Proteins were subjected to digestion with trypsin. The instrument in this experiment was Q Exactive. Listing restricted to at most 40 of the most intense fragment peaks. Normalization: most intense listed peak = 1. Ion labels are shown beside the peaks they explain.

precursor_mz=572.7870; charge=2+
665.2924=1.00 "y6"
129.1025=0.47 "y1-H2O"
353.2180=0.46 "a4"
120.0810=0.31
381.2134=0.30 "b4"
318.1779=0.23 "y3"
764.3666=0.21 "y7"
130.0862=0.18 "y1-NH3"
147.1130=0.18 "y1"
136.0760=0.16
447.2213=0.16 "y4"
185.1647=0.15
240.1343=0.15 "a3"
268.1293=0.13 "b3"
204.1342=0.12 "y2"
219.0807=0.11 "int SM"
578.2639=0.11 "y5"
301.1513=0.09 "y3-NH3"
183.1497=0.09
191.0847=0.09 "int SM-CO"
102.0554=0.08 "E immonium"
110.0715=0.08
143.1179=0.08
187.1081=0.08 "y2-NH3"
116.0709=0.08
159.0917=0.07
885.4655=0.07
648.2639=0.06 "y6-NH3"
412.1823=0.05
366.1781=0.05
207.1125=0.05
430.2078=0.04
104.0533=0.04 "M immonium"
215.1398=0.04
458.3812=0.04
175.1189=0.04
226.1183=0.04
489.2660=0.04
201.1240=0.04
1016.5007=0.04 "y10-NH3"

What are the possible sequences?
1. (pyro)-QGVLVSMENGK, near certain

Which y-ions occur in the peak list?
y1, y2, y3, y4, y5, y6 and y7.